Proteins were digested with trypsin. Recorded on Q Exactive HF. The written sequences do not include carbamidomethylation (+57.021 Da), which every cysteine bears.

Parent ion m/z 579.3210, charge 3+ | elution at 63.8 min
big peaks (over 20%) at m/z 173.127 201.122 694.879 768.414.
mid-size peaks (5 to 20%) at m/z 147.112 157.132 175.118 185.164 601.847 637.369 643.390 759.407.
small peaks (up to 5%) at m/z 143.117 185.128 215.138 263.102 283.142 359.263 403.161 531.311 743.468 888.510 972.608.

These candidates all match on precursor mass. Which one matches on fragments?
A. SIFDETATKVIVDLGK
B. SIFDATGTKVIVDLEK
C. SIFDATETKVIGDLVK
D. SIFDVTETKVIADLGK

Option C. The b and y ions that match come to 8 for A, 6 for B, 10 for C and 5 for D.

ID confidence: 99%
Annotated peaks: 147.11: y1, 173.13: a2, 201.12: b2, 263.10: internal FD, 359.26: y3, 531.31: y5, 601.85: y11²⁺, 637.37: y12²⁺, 694.88: y13²⁺, 743.47: y7, 759.41: y14-H2O²⁺, 768.41: y14²⁺, 972.61: y9